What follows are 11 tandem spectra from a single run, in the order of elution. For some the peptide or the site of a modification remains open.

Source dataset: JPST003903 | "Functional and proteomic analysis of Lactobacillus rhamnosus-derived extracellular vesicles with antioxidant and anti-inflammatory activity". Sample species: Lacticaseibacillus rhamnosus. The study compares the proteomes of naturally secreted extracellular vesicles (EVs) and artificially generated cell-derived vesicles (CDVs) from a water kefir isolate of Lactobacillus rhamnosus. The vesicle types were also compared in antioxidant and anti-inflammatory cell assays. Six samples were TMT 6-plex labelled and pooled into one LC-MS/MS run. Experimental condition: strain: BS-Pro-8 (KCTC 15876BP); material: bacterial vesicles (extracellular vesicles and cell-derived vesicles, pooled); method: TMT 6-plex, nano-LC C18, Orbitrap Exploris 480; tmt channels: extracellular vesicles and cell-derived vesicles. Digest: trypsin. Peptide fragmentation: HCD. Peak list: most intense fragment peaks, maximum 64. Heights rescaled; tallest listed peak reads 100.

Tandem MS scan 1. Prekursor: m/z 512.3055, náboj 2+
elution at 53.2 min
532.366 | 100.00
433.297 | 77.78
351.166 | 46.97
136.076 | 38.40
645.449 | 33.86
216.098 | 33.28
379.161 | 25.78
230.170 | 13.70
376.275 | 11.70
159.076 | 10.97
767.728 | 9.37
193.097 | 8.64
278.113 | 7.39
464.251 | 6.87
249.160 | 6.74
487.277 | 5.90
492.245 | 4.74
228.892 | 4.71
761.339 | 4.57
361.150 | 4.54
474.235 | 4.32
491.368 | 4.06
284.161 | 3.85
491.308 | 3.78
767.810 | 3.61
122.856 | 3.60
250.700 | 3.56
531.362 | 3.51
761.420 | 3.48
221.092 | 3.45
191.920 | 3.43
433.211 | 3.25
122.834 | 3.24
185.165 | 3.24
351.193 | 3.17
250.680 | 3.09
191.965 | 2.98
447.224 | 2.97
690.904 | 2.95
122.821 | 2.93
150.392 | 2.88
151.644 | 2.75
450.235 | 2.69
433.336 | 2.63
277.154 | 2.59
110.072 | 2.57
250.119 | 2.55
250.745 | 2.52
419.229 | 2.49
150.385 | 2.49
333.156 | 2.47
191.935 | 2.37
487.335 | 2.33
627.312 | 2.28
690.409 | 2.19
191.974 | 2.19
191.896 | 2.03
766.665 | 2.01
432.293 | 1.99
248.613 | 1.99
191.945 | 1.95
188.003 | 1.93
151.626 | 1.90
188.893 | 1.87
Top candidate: TGGYIVGK(tmt)
Confidence: 99%
Annotation:
y3 532.366
y2 433.297
a4 351.166
Y immonium 136.076
y4 645.449
b3 216.098
b4 379.161
whole tag 230.170
y1 376.275
b2 159.076
internal GY-CO 193.097
internal GGY 278.113
a5 464.251
internal YI-CO 249.160
b5 492.245
b4-H2O 361.150
b5-H2O 474.235
internal GY 221.092
internal YI 277.154

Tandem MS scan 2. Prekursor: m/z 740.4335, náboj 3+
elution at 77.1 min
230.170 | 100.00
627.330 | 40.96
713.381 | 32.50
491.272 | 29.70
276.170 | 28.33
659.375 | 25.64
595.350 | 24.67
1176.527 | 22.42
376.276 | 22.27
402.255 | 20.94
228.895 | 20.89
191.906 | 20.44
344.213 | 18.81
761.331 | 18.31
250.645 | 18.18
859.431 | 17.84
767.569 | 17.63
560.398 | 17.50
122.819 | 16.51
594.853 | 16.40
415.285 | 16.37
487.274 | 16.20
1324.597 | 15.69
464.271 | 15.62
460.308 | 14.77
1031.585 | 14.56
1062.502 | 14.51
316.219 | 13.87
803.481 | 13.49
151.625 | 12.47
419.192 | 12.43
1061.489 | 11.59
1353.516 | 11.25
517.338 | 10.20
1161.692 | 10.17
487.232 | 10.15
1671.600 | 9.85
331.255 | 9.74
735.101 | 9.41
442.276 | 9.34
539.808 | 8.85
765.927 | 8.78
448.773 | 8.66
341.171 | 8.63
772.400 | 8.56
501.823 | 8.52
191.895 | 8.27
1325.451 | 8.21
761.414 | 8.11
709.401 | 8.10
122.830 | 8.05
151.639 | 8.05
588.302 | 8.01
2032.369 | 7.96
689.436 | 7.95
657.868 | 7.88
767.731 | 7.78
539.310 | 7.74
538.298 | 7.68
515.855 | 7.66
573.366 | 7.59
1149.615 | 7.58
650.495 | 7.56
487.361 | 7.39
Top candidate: (tmt)-TK(tmt)NVTADQ(deam)VNEAIK(tmt)
Confidence: 85%
Lower-ranked matches: (tmt)-TK(tmt)N(deam)VTADQVNEAIK(tmt) (5%)
The doubt is over which residue is modified.
Annotation for the leading candidate:
whole tag 230.170
b8++ 659.375
y1 376.276
y3 560.398
b7++ 594.853
y7 1031.585
y5 803.481
b10++ 765.927
b5++ 501.823
y11++ 709.401
y4 689.436

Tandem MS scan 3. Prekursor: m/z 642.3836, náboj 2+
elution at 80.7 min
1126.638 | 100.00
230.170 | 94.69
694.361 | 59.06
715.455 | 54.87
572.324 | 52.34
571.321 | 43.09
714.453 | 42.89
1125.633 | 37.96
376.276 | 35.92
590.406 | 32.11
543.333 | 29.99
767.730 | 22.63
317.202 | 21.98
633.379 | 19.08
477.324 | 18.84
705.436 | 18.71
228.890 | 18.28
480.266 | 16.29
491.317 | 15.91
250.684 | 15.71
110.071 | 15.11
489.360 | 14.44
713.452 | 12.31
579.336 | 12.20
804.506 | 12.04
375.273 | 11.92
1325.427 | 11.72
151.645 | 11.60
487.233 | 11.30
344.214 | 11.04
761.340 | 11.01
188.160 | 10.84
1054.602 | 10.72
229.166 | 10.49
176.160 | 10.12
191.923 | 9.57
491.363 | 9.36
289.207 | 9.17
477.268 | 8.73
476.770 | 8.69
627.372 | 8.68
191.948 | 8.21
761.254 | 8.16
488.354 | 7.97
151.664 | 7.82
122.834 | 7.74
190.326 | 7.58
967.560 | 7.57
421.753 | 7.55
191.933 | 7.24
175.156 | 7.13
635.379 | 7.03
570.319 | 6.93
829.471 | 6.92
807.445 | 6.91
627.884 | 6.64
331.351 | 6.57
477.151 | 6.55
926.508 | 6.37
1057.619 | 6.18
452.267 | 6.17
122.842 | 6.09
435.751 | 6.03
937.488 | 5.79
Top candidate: (tmt)-SYVDITK(tmt)
Confidence: 99%
Annotation:
whole tag 230.170
b4 694.361
y1 376.276
y3 590.406
b1 317.202
precursor-H2O++ 633.379
y2 477.324
y4 705.436
b2 480.266
b3 579.336
y5 804.506
y4-H2O++ 344.214
a1 289.207
y6 967.560
b5 807.445
a2 452.267

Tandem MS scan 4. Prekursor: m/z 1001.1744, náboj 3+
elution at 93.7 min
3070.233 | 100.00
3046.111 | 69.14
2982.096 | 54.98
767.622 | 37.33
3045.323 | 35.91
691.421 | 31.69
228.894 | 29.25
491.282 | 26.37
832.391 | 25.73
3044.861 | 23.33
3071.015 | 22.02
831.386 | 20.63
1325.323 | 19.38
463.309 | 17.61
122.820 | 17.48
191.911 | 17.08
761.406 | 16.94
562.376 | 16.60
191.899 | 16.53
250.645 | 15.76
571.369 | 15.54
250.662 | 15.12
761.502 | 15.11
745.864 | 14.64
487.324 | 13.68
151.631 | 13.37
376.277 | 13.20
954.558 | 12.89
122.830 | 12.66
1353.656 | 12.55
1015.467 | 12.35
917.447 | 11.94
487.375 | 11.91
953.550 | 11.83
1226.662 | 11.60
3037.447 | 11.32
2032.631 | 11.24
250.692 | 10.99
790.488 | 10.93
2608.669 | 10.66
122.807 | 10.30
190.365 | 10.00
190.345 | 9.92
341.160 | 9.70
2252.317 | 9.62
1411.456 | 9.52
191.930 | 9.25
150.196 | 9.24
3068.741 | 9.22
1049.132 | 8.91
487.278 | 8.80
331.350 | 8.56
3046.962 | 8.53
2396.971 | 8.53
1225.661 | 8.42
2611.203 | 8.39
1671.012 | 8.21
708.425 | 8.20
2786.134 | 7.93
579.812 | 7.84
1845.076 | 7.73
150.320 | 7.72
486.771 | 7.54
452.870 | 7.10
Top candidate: (tmt)-EIVHNGSGYSTDGDIGNTYVEVSK(tmt) with an M+2 precursor
Confidence: 85%
Lower-ranked matches: other (15%)
Annotation:
y4 691.421
b14++ 831.386
y2 463.309
y3 562.376
b3 571.369
y1 376.277
y6 isotope 954.558
b18-NH3++ 1015.467
y6 953.550
y9 isotope 1226.662
y5 790.488
y9 1225.661
b4 708.425

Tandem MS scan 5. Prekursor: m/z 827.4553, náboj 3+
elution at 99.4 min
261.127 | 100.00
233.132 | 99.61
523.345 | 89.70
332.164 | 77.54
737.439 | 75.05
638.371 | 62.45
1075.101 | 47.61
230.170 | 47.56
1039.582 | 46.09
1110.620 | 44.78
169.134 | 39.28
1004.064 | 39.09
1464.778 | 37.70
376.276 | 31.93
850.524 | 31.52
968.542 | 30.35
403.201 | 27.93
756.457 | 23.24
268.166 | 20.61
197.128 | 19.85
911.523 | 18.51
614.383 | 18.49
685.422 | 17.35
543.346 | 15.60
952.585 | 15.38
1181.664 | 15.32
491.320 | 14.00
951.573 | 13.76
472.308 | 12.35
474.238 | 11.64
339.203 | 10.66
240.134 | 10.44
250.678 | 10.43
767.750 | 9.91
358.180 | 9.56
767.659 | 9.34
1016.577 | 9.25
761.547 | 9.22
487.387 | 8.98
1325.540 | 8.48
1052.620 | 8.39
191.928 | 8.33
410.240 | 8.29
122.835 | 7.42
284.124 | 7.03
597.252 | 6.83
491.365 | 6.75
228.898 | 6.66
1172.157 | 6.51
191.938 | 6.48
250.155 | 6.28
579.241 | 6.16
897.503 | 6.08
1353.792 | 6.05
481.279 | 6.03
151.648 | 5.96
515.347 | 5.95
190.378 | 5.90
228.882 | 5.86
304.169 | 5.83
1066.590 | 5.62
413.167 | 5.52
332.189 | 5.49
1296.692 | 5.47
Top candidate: M(ox)LAAAANK(tmt)PADETTIVDFK(tmt)
Confidence: 99%
Annotation:
b2 261.127
a2 233.132
y2 523.345
b3 332.164
y4 737.439
y3 638.371
y16++ 1075.101
whole tag 230.170
y15++ 1039.582
y17++ 1110.620
y14++ 1004.064
y11 1464.778
y1 376.276
y5 850.524
y13++ 968.542
b4 403.201
b3-CH4SO 268.166
b2-CH4SO 197.128
y12++ 911.523
internal AANK(tmt) 614.383
internal ANK(tmt) 543.346
b8-CH4SO 952.585
y8 1181.664
y6 951.573
internal NK(tmt) 472.308
b5 474.238
b4-CH4SO 339.203
b8 1016.577
y7 1052.620
b5-CH4SO 410.240
internal PAD 284.124
b6-CH4SO 481.279
a3 304.169
y16-NH3++ 1066.590
internal PADE 413.167
y9 1296.692

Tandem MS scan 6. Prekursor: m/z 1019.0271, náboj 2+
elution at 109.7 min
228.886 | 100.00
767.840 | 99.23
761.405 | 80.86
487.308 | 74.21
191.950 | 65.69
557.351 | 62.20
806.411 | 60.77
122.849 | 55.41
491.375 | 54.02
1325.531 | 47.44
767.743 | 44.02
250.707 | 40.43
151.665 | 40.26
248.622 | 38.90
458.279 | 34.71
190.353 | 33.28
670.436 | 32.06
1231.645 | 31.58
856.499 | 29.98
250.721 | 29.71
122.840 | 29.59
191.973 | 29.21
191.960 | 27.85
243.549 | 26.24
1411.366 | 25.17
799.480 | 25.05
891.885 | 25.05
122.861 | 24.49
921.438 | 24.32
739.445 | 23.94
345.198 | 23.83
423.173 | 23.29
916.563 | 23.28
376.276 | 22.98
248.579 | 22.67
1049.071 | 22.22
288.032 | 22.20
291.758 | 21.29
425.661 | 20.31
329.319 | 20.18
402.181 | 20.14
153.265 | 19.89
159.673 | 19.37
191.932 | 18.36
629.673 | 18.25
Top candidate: (tmt)-DLVIEGYPN(deam)GDEEK(tmt)
Confidence: 90%
Annotation:
y2-H2O 487.308
b3 557.351
y5 806.411
b2 458.279
b4 670.436
b9 1231.645
b6 856.499
b5 799.480
y6 921.438
b1 345.198
y1 376.276

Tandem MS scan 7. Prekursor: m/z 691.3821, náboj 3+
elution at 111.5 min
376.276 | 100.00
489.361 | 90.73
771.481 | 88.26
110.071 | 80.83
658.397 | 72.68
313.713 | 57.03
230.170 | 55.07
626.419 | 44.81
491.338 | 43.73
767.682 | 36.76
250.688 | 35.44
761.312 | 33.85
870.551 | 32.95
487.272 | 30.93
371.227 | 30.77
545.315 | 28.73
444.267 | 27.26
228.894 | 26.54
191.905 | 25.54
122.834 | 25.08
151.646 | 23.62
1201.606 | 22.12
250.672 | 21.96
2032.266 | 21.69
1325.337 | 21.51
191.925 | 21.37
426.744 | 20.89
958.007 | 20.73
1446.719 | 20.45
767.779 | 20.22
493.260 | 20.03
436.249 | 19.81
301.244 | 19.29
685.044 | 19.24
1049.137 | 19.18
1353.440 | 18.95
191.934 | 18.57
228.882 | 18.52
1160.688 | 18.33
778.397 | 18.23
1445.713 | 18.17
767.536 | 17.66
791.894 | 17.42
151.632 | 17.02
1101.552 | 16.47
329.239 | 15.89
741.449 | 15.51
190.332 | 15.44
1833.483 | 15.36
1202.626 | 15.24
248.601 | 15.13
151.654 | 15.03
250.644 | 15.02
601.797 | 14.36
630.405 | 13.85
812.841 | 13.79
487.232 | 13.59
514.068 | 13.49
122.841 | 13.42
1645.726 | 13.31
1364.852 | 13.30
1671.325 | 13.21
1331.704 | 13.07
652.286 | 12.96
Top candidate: (tmt)-VDTLLVTDDEDHLK(tmt) with an M+1 precursor
Confidence: 99%
Annotation:
y1 376.276
y2 489.361
b5 771.481
H immonium 110.071
b4 658.397
y3++ 313.713
whole tag 230.170
y3 626.419
b6 870.551
y4++ 371.227
b3 545.315
b2 444.267
y5-H2O++ 426.744
b11 isotope 1446.719
y6++ 493.260
a1 301.244
precursor-H2O+++ 685.044
b11 1445.713
b12++ 791.894
b1 329.239
y4 741.449
a4 630.405

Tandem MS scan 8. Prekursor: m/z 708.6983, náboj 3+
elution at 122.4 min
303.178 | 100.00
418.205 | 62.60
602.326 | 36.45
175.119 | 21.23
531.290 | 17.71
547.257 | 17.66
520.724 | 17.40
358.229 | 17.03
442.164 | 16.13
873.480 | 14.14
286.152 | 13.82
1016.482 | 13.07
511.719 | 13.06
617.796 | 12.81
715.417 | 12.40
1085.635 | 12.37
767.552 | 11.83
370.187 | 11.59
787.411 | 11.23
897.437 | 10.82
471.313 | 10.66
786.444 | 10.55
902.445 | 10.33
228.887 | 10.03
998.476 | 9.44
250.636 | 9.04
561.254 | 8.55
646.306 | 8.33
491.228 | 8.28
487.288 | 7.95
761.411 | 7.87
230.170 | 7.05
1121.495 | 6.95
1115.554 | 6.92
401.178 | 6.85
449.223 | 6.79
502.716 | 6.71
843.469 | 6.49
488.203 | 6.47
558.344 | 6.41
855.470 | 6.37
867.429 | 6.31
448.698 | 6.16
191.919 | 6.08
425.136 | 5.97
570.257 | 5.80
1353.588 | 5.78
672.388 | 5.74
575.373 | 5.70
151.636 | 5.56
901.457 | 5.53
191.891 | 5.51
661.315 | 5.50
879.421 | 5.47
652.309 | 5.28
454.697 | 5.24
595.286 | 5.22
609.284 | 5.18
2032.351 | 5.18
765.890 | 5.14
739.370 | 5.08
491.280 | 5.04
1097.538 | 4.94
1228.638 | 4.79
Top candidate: unidentified

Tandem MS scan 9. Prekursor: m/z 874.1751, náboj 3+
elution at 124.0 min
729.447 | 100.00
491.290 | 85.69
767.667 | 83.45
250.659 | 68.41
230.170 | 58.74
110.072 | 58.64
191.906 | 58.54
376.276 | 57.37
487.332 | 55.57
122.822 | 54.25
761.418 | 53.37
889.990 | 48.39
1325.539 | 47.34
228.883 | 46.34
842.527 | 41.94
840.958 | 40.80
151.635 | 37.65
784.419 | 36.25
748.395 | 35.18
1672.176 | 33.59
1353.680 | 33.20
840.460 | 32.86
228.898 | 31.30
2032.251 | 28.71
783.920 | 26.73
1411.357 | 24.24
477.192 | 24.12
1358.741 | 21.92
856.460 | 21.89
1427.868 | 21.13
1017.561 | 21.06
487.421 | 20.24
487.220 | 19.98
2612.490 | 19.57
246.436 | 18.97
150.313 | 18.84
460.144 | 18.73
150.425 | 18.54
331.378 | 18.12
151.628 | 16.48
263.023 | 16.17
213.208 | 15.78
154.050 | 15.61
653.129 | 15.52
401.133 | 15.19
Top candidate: (tmt)-VFAGAVQN(deam)GGQVHAIVLPGGAAK(tmt)
Confidence: 85%
Lower-ranked matches: other (15%)
Annotation:
y6 729.447
whole tag 230.170
H immonium 110.072
y1 376.276
b16++ 889.990
y7 842.527
b15++ isotope 840.958
b14++ isotope 784.419
b13++ 748.395
b15++ 840.460
b14++ 783.920
b12 1358.741
b8 1017.561

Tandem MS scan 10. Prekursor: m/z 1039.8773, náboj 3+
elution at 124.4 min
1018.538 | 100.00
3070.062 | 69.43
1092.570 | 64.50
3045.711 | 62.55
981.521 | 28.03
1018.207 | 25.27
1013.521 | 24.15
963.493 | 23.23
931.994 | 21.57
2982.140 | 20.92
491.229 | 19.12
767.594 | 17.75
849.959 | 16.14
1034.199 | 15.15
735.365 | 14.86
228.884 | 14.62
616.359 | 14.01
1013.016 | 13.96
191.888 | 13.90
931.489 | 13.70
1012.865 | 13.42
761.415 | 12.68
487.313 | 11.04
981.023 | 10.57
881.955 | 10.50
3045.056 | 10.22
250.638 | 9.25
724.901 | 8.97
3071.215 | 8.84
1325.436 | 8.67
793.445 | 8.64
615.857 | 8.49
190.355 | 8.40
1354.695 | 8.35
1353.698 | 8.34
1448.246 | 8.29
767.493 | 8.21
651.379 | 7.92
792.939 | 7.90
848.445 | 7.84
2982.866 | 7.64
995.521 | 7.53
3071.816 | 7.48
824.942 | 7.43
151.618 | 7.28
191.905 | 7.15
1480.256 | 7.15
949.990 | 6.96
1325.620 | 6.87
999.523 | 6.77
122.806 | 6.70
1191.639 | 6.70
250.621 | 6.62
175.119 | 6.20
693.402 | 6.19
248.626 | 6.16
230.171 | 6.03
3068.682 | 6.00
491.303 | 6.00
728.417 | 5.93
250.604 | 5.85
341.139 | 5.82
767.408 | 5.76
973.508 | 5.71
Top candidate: (tmt)-GETIK(tmt)NEAM(ox)AENYVPFIGSSELSR with an M+1 precursor
Confidence: 90%
Annotation:
precursor-CH4SO+++ isotope 1018.538
y10 1092.570
precursor-CH4SO+++ 1018.207
b14++ isotope 1013.521
b13++ 963.493
y7 735.365
b7++ isotope 616.359
b14++ 1013.016
b12++ 881.955
b9++ 724.901
b7++ 615.857
y12 1354.695
b8++ 651.379
y8 848.445
y9 995.521
b11++ 824.942
y11 1191.639
y1 175.119
whole tag 230.171

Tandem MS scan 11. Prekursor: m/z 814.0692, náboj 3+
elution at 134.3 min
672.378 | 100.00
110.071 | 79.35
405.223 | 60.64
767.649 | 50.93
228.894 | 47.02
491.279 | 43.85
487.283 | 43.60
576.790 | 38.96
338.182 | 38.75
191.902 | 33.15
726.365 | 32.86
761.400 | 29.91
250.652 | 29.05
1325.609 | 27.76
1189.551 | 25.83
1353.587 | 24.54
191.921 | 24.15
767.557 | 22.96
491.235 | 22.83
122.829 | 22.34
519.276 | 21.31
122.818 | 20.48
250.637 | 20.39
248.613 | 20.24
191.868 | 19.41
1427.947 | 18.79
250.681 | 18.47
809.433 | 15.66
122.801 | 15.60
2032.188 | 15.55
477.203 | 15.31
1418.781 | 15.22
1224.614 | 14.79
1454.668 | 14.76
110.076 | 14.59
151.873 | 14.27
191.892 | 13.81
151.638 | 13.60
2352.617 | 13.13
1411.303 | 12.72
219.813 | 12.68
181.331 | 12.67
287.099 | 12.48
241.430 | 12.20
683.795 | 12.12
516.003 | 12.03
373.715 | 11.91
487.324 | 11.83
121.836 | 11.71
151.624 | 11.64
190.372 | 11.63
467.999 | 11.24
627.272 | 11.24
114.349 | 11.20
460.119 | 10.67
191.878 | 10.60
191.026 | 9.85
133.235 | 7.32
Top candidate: (tmt)-IEAEHLN(deam)DVAEILYM(ox)DYR
Confidence: 75%
Lower-ranked matches: other (25%)
Annotation:
b4 672.378
H immonium 110.071
b5++ 405.223
b8++ 576.790
y2 338.182
b11++ 726.365
y9 1189.551
b7++ 519.276
b5 809.433